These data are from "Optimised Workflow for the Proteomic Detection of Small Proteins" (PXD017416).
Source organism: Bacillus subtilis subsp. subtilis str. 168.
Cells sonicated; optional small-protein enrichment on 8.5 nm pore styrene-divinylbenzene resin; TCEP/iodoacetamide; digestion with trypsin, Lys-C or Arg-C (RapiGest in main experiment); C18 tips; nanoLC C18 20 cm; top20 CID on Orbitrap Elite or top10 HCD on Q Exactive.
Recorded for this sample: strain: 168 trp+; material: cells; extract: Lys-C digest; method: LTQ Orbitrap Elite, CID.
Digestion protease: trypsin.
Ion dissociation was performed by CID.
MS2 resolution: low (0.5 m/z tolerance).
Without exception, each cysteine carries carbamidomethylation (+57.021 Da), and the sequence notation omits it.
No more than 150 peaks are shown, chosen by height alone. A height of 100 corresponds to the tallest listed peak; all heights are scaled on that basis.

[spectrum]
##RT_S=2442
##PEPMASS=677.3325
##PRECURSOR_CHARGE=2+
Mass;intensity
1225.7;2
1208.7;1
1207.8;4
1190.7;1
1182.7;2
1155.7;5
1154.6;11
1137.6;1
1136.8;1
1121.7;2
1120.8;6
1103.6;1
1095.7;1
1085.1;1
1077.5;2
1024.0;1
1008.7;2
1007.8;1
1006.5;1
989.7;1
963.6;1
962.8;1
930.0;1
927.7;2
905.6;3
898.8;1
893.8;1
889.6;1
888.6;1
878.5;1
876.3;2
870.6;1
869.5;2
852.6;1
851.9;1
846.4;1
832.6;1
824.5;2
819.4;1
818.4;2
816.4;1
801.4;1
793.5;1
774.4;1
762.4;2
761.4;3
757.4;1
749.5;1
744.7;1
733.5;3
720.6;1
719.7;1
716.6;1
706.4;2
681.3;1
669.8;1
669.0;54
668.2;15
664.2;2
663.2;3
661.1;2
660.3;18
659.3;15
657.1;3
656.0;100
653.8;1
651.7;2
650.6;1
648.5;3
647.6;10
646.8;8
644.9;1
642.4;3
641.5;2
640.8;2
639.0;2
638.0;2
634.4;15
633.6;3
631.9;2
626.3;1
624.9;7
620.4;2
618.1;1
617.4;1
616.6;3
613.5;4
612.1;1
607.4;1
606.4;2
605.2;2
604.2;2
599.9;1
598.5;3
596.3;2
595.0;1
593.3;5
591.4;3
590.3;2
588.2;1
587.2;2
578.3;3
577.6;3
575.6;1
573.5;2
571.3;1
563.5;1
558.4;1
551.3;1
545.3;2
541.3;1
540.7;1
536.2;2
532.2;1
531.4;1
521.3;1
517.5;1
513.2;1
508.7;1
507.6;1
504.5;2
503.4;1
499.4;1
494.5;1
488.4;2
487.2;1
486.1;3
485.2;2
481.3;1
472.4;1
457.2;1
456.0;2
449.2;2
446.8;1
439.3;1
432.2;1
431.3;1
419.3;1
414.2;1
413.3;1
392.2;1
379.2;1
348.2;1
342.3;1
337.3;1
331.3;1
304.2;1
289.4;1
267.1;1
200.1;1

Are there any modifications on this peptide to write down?
Yes. To be listed: carbamylation on the N-terminus.

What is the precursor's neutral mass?
The neutral mass is 1352.650 Da, from (m/z − 1.00728) × 2.

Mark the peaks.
[(593.3, "y6"), (1154.6, "y11"), (761.4, "b6"), (905.6, "b8"), (1120.8, "b10"), (1207.8, "b11"), (620.4, "a5"), (733.5, "a6"), (668.2, "precursor-H2O++"), (1121.7, "b10 M+1"), (1155.7, "y11 M+1"), (1208.7, "b11 M+1")]

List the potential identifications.
  (carb)-RPGMYIGSTNSK - 0.85

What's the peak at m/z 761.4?
The peak at m/z 761.4 is assigned to b6, which represents the first 6 residues (RPGMYI), charge 1+.

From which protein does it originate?
DNA gyrase subunit B (gyrB, P05652), residues 25 to 36.